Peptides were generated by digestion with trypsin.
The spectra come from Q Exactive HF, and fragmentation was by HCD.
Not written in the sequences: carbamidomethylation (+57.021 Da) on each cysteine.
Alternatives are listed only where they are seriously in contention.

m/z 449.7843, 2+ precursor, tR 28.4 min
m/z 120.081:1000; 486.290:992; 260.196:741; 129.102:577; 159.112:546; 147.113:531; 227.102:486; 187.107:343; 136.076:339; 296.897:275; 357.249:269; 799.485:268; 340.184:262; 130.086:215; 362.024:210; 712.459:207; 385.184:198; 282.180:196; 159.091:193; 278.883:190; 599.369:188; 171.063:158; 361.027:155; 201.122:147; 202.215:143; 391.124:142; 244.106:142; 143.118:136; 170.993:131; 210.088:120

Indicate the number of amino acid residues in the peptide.
A total of 8 residues.

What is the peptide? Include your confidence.
VSLLPEIK (prob. 98%)

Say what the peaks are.
| m/z | ion |
|---|---|
| 486.290 | y4 |
| 260.196 | y2 |
| 129.102 | y1-H2O |
| 159.112 | a2 |
| 147.113 | y1 |
| 227.102 | internal PE |
| 187.107 | b2 |
| 799.485 | y7 |
| 340.184 | internal LPE |
| 130.086 | y1-NH3 |
| 712.459 | y6 |
| 282.180 | b3-H2O |
| 599.369 | y5 |
| 201.122 | internal SL |

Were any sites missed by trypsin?
No site was missed.

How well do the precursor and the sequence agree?
The theoretical value, m/z 449.7840, yields a relative error of +0.6 ppm.

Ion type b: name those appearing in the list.
b2.

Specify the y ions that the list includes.
y1, y2, y4, y5, y6 and y7.